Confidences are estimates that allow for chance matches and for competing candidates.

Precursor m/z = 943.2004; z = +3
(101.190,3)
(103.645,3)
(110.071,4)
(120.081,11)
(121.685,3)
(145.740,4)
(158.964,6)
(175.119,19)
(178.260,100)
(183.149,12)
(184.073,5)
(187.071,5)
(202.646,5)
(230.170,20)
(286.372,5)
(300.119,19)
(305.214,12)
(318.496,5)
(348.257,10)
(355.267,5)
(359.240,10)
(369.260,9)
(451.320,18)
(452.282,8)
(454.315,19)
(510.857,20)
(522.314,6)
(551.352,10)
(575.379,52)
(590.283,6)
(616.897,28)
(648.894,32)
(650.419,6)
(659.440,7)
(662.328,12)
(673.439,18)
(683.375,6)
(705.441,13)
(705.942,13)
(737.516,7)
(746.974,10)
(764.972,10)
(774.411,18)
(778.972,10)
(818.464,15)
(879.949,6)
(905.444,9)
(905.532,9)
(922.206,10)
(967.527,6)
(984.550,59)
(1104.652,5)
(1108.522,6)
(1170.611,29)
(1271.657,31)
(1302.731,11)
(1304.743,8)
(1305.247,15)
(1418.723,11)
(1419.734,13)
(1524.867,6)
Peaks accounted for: 175.119: y1 +R; 359.240: y3 +AL; 774.411: y7; 984.550: y9 +PI; 1170.611: y11 +GE; 1271.657: y12 +T; 1418.723: y13 +F; 737.516: b1 +(+304.21)-K(+304.21); 369.260: b1^2+; 454.315: b3^2+ +VA; 510.857: b4^2+ +L; 575.379: b5^2+ +E; 648.894: b6^2+ +M(+15.99); 705.441: b7^2+ +L; 778.972: b8^2+ +F; 967.527: y9-NH3; 187.071: internal-GE; 120.081: imm(F); 305.214: whole tag; 705.942: b7^2+ isotope; 1419.734: y13 isotope
Candidates, best first:
- (+304.21)-K(+304.21)VALEM(+15.99)LFTGEPISAQEALR	very high
Chemical formula: C114[13C]14H213N27[15N]4O37S | Monoisotopic mass: 2826.5810 Da | Mass error: -0.6 ppm | Cleavages seen: 12 of 19 | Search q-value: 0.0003 | Organism: Mus musculus | Precursor neutral mass: 2826.579 Da

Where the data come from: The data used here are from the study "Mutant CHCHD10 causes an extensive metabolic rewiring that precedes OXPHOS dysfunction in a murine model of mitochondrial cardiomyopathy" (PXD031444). Sample from Mus musculus. Sample details: material: heart. Proteins were proteolysed with trypsin. Instrument and fragmentation method: Orbitrap Fusion Lumos, HCD.